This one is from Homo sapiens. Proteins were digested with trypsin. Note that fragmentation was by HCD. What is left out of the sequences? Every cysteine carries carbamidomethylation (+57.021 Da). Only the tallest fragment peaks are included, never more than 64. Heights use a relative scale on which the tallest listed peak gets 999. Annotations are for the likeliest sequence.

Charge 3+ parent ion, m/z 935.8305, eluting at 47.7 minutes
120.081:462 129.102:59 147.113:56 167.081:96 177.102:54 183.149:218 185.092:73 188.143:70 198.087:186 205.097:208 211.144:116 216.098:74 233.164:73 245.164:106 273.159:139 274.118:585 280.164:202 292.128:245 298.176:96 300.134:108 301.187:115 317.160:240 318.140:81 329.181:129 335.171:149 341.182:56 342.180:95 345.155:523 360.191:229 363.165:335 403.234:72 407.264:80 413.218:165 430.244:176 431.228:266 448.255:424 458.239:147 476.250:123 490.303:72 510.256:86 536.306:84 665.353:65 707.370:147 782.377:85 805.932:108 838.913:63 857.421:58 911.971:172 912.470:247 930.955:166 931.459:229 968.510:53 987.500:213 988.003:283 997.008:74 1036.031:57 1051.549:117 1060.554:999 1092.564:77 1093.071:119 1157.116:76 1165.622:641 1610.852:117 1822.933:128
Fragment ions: 147.113 is y1 +K, 407.264 is y3 +FI, 536.306 is y4 +E, 665.353 is y5 +E, 1610.852 is y13, 805.932 is y13++, 1822.933 is y15 +PD, 911.971 is y15++, 968.510 is y16++ +L, 1060.554 is y18++ +PS, 1165.622 is y20++ +PI, 205.097 is b2 +FG, 292.128 is b3 +S, 363.165 is b4 +A, 476.250 is b5 +I, 129.102 is y1-H2O, 1051.549 is y18-H2O++, 1157.116 is y20-NH3++, 274.118 is b3-H2O, 345.155 is b4-H2O, 458.239 is b5-H2O, 177.102 is a2, 335.171 is a4, 448.255 is a5, 167.081 is int(PS-H2O), 183.149 is int(IP-CO), 185.092 is int(PS), 198.087 is int(GSA-H2O), 211.144 is int(IP), 216.098 is int(GSA), 280.164 is int(IPS-H2O), 298.176 is int(IPS), 329.181 is int(QVT), 341.182 is int(PDK), 510.256 is int(PSLPD), 120.081 is imm. F, 912.470 is y15++ 13C
Putative peptide: FGSAIPIPSLPDKQVTGRFEEEFIK - very strong
Molecular formula: C130H201N31O38
Calculated mass: 2804.4749 Da
Error: -1.9 ppm
Protein: Sorting nexin-9 (SNX9, Q9Y5X1)
Location: 301-325
Protein's organism: Homo sapiens
Observed mass: 2804.470 Da
Stretches of unproven order: F1-G2, P6-I7, P8-S9, P11-D12, K13-E20, F23-I24